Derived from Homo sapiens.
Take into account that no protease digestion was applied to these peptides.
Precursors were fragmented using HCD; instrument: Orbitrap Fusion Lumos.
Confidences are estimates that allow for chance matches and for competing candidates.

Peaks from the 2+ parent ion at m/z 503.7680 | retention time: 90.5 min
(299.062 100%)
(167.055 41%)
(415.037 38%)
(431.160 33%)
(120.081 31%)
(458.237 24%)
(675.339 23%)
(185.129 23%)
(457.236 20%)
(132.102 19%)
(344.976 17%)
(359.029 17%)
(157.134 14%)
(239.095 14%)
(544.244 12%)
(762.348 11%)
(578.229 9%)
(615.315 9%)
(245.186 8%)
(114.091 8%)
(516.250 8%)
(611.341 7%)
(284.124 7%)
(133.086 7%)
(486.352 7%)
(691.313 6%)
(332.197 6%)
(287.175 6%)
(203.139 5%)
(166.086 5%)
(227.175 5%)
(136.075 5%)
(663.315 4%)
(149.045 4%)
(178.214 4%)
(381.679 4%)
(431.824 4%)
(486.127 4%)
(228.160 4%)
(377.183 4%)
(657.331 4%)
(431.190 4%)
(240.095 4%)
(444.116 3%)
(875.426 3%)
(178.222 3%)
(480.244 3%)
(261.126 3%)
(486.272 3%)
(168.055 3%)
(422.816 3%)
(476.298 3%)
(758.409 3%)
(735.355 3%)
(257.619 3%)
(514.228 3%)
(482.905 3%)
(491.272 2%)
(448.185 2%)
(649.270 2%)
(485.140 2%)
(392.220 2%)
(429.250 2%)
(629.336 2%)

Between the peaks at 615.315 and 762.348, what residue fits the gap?
A difference of 147.033 is observed; it matches methionine (M) with oxidation, residue mass 147.035.

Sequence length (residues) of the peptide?
Number of residues: 9.

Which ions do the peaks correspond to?
mz,ion
132.102,y1 +L
245.186,y2 +L
392.220,y3 +M[Oxidation]
675.339,y6 +PGE
185.129,b2 +LA
332.197,b3 +F
429.250,b4 +P
486.272,b5 +G
615.315,b6 +E
762.348,b7 +M[Oxidation]
875.426,b8 +L
114.091,y1-H2O
227.175,y2-H2O
611.341,y6-CH4SO
657.331,y6-H2O
758.409,y7-CH4SO
157.134,a2
284.124,PGE internal
431.160,PGEM[Oxidation] internal
431.190,FPGE internal
544.244,PGEM[Oxidation]L internal
120.081,imm F

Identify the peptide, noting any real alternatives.
LAFPGEM[Oxidation]LL (0.99)

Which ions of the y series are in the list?
y1, y2, y3 and y6.